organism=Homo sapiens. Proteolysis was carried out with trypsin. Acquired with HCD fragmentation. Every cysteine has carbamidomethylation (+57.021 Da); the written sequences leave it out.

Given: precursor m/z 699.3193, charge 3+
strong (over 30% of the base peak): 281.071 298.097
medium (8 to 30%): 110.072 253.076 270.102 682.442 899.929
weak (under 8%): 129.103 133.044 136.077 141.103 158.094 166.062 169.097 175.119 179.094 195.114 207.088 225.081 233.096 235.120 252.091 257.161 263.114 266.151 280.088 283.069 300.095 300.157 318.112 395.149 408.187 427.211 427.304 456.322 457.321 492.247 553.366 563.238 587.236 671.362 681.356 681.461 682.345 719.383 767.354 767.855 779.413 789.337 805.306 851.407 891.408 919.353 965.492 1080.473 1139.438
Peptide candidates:
- CHPPAPEARPFICGNCGR (90%)
Mods: only the fixed ones; Precursor error: +3.0 ppm; Explained intensity: 57%; Organism: Homo sapiens; Order taken from the database: C1-H2, P4-A5, P6-E7, A8-R9, P10-C13, G14-G17
Annotated peaks: imm. H at 110.072; a(1) at 133.044; internal PA-CO at 141.103; y(1)-NH3 at 158.094; internal PA at 169.097; y(1) at 175.119; internal PP at 195.114; internal HP at 235.120; internal PPA at 266.151; a(2) at 270.102; b(2)-H2O at 280.088; b(2) at 298.097; b(3) at 395.149; internal PPAPE at 492.247; b(5) at 563.238; b(13) 2+ at 767.354; b(13) 2+ iso1 at 767.855; b(7) at 789.337; y(15) 2+ at 851.407; y(16)-NH3 2+ at 891.408; y(16) 2+ at 899.929; y(9) at 1080.473